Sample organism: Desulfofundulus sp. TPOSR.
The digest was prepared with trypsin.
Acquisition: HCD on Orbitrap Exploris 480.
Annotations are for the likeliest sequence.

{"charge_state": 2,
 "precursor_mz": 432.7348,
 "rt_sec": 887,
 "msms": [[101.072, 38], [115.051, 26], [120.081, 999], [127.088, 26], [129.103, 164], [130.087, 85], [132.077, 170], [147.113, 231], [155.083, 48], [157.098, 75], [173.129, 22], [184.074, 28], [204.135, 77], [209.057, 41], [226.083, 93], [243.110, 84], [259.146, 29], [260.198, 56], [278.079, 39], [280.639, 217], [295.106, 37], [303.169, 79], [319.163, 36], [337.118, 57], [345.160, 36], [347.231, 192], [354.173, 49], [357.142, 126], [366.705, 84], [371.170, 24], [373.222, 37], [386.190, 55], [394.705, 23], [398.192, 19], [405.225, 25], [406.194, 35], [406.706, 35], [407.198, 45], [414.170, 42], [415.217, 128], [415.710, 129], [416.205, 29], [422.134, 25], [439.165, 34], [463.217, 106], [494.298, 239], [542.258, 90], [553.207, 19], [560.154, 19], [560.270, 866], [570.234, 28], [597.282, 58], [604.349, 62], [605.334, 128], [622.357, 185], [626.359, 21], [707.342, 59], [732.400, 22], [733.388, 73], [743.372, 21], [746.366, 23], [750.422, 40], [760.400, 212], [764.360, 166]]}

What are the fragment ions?
147.11 = y1; 260.20 = y2; 347.23 = y3; 494.30 = y4; 622.36 = y5; 750.42 = y6; 243.11 = b2; 371.17 = b3; 129.10 = y1-H2O; 130.09 = y1-NH3; 604.35 = y5-H2O; 605.33 = y5-NH3; 303.17 = y5-NH3++; 732.40 = y6-H2O; 733.39 = y6-NH3; 366.71 = y6-H2O++; 226.08 = b2-NH3; 101.07 = immonium Q; 120.08 = immonium F

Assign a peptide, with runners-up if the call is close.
{"NQQFSIK": 0.99}

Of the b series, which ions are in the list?
b2 and b3.

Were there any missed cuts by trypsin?
No, none.